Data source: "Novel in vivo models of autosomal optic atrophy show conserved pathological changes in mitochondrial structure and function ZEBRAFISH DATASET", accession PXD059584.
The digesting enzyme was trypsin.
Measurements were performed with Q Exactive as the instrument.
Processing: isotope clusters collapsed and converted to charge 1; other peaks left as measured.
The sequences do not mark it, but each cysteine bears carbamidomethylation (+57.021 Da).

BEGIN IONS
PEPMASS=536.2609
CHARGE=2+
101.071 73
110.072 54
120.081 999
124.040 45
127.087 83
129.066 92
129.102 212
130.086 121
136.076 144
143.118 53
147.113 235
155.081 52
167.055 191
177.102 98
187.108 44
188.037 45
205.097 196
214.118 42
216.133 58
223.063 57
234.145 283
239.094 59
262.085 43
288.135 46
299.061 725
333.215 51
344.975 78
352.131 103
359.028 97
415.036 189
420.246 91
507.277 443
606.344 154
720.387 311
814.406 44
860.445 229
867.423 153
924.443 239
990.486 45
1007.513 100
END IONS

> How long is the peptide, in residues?
Peptide length = 10 residues.

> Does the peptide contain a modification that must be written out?
Yes: oxidation on M3.

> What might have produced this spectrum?
FGM(ox)NVSSVSK 99%

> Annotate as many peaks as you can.
* 120.081 = Imm-F
* 129.102 = y1-H2O
* 130.086 = y1-NH3
* 147.113 = y1
* 177.102 = a2
* 187.108 = internal-VS
* 205.097 = b2
* 214.118 = internal-NV
* 216.133 = y2-H2O
* 234.145 = y2
* 262.085 = internal-M(ox)N
* 288.135 = b3-CH4SO
* 333.215 = y3
* 352.131 = b3
* 420.246 = y4
* 507.277 = y5
* 606.344 = y6
* 720.387 = y7
* 860.445 = y9-CH4SO
* 867.423 = y8
* 924.443 = y9

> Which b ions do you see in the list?
b2 and b3.

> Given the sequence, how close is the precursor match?
The calculated m/z is 536.2606, so the error is +0.6 ppm.